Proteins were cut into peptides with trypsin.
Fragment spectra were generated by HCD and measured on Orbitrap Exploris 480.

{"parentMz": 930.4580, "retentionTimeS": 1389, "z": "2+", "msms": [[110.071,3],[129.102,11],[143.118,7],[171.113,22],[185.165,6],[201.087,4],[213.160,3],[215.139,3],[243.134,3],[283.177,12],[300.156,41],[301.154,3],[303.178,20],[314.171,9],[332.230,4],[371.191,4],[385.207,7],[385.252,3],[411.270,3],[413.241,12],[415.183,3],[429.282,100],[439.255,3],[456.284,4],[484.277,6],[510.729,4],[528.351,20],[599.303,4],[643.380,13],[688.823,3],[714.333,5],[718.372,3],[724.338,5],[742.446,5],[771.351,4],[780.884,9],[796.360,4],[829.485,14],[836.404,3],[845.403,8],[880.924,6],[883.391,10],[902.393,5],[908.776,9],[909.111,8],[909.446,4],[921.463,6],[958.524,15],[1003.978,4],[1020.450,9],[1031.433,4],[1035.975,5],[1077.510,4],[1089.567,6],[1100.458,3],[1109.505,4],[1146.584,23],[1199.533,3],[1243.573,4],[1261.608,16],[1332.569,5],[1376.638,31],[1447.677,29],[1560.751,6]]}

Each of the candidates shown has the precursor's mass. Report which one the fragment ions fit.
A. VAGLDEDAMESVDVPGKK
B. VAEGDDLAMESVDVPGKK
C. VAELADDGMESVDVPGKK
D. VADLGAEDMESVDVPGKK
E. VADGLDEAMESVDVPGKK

Choice C, VAELADDGMESVDVPGKK. Number of matched b and y ions: 15 for A, 18 for B, 28 for C, 15 for D and 15 for E.

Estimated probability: 99%
Labelled peaks: 332.230 is y3 | 429.282 is y4 | 528.351 is y5 | 643.380 is y6 | 742.446 is y7 | 829.485 is y8 | 958.524 is y9 | 1089.567 is y10 | 1146.584 is y11 | 1261.608 is y12 | 1376.638 is y13 | 688.823 is y13^2 | 1447.677 is y14 | 724.338 is y14^2 | 1560.751 is y15 | 780.884 is y15^2 | 845.403 is y16^2 | 880.924 is y17^2 | 171.113 is b2 | 300.156 is b3 | 413.241 is b4 | 484.277 is b5 | 599.303 is b6 | 714.333 is b7 | 771.351 is b8 | 902.393 is b9 | 1031.433 is b10 | 1332.569 is b13 | 129.102 is y1-18 | 411.270 is y4-18 | 836.404 is y16-18^2 | 1100.458 is b11-18 | 1199.533 is b12-18 | 143.118 is a2 | 456.284 is a5 | 201.087 is int(AE) | 215.139 is int(EL-28) | 243.134 is int(EL) | 283.177 is int(PGK) | 314.171 is int(AEL) | 385.207 is int(AELA) | 415.183 is int(LADD)